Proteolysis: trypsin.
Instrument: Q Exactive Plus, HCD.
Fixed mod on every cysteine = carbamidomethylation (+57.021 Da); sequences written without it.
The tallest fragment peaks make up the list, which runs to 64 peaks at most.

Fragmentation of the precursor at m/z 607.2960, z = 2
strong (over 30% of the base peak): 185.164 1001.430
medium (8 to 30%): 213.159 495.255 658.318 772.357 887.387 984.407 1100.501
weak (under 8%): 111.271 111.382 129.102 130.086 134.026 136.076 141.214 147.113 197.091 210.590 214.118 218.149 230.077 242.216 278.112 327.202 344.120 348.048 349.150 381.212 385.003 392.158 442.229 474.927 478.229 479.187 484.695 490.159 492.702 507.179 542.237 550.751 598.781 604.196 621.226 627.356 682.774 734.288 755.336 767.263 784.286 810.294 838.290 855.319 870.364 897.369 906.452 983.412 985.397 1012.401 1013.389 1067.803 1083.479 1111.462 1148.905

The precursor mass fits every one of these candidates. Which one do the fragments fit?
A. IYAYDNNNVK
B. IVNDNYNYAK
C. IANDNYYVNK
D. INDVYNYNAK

IVNDNYNYAK, choice B. The number of matched b and y ions is 3 for A, 13 for B, 3 for C and 7 for D.

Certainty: 99%
Fragment assignments:
129.102: y1-H2O
130.086: y1-NH3
136.076: imm(Y)
147.113: y1
185.164: a2
213.159: b2
214.118: int(VN)
218.149: y2
230.077: int(ND)
278.112: int(NY)
327.202: b3
344.120: int(NDN)
349.150: int(NYA)
381.212: y3
392.158: int(NYN)
442.229: b4
478.229: y4-NH3
492.702: y8-NH3 2+
495.255: y4
507.179: int(NDNY)
542.237: y9-NH3 2+
550.751: y9 2+
598.781: precursor-NH3 2+
658.318: y5
755.336: y6-NH3
772.357: y6
870.364: y7-NH3
887.387: y7
983.412: y8-H2O
984.407: y8-NH3
1001.430: y8
1083.479: y9-NH3
1100.501: y9